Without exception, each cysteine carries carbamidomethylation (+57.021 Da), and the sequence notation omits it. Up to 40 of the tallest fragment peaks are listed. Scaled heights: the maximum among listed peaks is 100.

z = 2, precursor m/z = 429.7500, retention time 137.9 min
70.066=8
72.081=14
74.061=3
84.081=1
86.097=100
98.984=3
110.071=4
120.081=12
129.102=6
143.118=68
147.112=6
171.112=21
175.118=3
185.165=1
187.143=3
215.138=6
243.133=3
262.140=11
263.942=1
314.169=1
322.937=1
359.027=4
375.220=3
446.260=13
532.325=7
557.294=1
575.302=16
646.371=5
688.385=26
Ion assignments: 147.112 y1, 262.140 y2, 375.220 y3, 446.260 y4, 575.302 y5, 688.385 y6, 171.112 b2, 129.102 y1-H2O, 557.294 y5-H2O, 143.118 a2, 215.138 internal-LE-CO, 243.133 internal-LE, 314.169 internal-LEA, 84.081 imm(K-NH3), 86.097 imm(L/I)
Suggested sequence: GLLEALDK
ID confidence: confident, 99%
Modifications: none
Matched intensity: 80%
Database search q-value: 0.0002
Taxon: Pseudomonas putida
Neutral mass: 857.485 Da

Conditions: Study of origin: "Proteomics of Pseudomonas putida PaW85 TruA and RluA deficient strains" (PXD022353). The sample originates from Pseudomonas putida KT2440. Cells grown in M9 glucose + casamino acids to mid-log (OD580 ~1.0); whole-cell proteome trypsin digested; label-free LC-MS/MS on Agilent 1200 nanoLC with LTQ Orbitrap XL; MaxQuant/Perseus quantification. Experimental condition: strain: PaW85 (KT2440 isogenic); material: whole cells; genotype: truA deletion; medium: M9 glucose + casamino acids; time: mid-log phase. Cleaved with trypsin. The mass spectrometer was LTQ Orbitrap XL.